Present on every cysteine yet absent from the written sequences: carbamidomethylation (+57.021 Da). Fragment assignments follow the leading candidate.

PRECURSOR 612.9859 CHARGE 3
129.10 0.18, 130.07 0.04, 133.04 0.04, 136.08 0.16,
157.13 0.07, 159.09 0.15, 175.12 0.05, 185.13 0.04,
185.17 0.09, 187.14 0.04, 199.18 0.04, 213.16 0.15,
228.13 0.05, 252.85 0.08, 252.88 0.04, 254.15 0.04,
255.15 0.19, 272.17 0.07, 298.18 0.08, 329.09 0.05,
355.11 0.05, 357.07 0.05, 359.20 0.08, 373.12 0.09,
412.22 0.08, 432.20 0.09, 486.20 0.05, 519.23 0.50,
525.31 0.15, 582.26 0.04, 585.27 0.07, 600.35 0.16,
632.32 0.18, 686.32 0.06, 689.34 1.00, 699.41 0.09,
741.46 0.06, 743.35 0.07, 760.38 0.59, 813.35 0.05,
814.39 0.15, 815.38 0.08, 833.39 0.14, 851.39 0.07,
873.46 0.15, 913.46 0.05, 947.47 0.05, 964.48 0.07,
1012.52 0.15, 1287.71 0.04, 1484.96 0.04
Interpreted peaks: 175.12: y1 +R, 272.17: y2 +P, 432.20: y3 +C, 519.23: y4 +S, 632.32: y5 +I, 689.34: y6 +G, 760.38: y7 +A, 873.46: y8 +L, 851.39: b7, 964.48: b8 +L, 255.15: y2-NH3, 743.35: y7-NH3, 373.12: b3-H2O, 486.20: b4-H2O, 585.27: b5-H2O, 686.32: b6-H2O, 833.39: b7-H2O, 157.13: int. LA-CO, 185.13: int. LA, 185.17: int. LV-CO, 213.16: int. LV, 133.04: imm C(cam)
Candidate: ETCLVTFLLAGISCPR
Posterior probability: 0.99
Modifications: only the fixed ones
Matched intensity: 62%
Cleavages seen: 9 of 15
Observed mass: 1835.936 Da

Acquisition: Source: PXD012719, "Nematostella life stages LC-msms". Organism(s): Nematostella vectensis. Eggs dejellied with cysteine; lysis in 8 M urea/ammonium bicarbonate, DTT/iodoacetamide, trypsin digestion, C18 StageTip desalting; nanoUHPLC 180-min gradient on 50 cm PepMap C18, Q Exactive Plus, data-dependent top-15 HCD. The proteins had been digested by trypsin. Spectra were acquired by HCD fragmentation.